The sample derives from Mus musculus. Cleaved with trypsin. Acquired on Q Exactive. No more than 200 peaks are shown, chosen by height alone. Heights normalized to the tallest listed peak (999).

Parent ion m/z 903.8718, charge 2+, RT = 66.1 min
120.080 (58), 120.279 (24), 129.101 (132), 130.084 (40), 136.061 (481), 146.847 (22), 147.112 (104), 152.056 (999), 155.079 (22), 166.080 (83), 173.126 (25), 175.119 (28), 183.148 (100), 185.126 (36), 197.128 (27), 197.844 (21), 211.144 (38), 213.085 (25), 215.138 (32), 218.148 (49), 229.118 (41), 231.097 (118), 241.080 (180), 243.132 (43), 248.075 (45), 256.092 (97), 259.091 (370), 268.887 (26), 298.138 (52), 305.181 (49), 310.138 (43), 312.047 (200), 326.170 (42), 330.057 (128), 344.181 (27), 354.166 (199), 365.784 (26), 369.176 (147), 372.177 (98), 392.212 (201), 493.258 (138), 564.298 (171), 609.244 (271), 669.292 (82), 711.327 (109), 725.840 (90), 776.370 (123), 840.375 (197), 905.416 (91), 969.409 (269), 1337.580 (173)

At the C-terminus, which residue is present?
Residue: lysine (K).

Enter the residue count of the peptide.
Residues: 16.

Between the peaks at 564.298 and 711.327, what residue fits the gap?
A residue mass of 147.035, that of methionine (M) with oxidation, matches the observed gap of 147.029.

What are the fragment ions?
y1+ = 147.112, y2+ = 218.148, y3+ = 305.181, y4+ = 392.212, y5+ = 493.258, y6+ = 564.298, y7+ = 711.327, y8+ = 840.375, y9+ = 969.409, b2+ = 259.091, b3+ = 372.177, y1-H2O+ = 129.101, y1-NH3+ = 130.084, y8-CH4SO+ = 776.370, y9-CH4SO+ = 905.416, y13-H3PO4+ = 1337.580, y13-H3PO4++ = 669.292, y14-H3PO4++ = 725.840, b2-H2O+ = 241.080, b3-H2O+ = 354.166, a2+ = 231.097, a3+ = 344.181, int(LA) = 185.126, int(EL-CO) = 215.138, int(DL) = 229.118, int(EL) = 243.132

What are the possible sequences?
EELAS(+79.97)DLEEM(+15.99)ATSSAK (confidence 99%)

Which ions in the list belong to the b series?
b2 and b3.

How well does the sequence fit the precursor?
Error +0.7 ppm vs. calculated m/z 903.8712.

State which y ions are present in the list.
y1, y2, y3, y4, y5, y6, y7, y8 and y9.